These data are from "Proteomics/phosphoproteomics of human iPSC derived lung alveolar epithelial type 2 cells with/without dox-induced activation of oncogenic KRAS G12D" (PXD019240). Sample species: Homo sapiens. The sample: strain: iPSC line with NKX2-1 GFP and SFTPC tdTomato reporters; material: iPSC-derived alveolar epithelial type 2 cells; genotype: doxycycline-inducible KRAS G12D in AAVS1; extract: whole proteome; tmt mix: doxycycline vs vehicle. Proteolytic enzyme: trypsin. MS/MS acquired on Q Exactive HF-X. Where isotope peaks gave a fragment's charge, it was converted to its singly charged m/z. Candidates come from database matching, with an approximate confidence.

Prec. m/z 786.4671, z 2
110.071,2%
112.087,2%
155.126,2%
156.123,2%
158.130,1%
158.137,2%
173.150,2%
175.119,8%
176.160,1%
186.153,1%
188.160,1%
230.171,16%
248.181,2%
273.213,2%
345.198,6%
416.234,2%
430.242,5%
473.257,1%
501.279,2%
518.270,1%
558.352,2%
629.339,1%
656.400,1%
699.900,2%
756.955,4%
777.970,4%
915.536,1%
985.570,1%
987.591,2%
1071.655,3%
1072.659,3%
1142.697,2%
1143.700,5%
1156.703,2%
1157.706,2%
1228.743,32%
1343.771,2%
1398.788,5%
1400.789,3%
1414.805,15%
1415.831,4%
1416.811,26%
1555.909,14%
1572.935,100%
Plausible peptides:
  [TMT6plex]-DAGLK[TMT6plex]QAPASR (prob. 0.90)
Calculated mass: 1570.9197 Da; Error: -0.0 ppm; Matched intensity: 18%; Cleavages seen: 7 of 10; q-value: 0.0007; Stretches of unproven order: L4-K5, P8-S10
Peaks accounted for:
175.119  y1 +R
430.242  y4 +PAS
501.279  y5 +A
629.339  y6 +Q
1156.703  y9 +GLK[TMT6plex]
345.198  b1 +[TMT6plex]-D
416.234  b2 +A
473.257  b3 +G
1071.655  b6 +LK[TMT6plex]Q
1142.697  b7 +A
112.087  imm R-NH3
230.171  intact tag
1072.659  b6 M+1